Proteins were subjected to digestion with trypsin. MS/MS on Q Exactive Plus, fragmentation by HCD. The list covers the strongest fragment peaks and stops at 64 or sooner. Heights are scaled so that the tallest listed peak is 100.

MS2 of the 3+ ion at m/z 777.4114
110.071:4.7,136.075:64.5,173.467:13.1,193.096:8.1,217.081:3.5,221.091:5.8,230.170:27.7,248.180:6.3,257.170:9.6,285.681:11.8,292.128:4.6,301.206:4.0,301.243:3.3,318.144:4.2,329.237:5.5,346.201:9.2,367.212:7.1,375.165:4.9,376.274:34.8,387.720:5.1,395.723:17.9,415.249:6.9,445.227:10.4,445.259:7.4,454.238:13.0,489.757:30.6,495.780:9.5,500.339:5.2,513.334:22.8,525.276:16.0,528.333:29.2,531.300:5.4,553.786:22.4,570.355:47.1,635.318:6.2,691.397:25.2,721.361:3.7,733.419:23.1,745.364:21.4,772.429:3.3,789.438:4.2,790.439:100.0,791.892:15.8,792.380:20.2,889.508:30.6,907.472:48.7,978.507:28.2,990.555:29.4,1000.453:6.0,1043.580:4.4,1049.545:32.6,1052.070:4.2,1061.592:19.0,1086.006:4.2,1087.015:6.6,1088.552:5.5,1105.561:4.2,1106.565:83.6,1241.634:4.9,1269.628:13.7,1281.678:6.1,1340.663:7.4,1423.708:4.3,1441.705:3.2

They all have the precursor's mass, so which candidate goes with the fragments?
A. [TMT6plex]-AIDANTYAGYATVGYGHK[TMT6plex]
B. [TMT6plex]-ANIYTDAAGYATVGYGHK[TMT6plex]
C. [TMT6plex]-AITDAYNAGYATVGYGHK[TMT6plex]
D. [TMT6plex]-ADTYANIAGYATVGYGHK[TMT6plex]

[TMT6plex]-ANIYTDAAGYATVGYGHK[TMT6plex], labeled B. Matches (b and y ions) = 23 for A, 27 for B, 23 for C and 24 for D.

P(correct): 99%
Peak labels: 110.07 is imm. H | 136.08 is imm. Y | 193.10 is int(GY-CO) | 217.08 is int(TD) | 221.09 is int(GY) | 230.17 is intact tag | 257.17 is y2^2 | 285.68 is y3^2 | 292.13 is int(AGY) | 301.21 is b1 | 367.21 is y4^2 | 376.27 is y1 | 395.72 is y5^2 | 415.25 is b2 | 445.26 is y6^2 | 495.78 is y7^2 | 500.34 is a3 | 513.33 is y2 | 528.33 is b3 | 531.30 is y8^2 | 570.36 is y3 | 691.40 is b4 | 733.42 is y4 | 790.44 is y5 | 889.51 is y6 | 907.47 is b6 | 978.51 is b7 | 990.56 is y7 | 1043.58 is y8-H2O | 1049.55 is b8 | 1061.59 is y8 | 1088.55 is b9-H2O | 1106.57 is b9 | 1241.63 is a10 | 1269.63 is b10 | 1281.68 is y10 | 1340.66 is b11 | 1423.71 is b12-H2O | 1441.71 is b12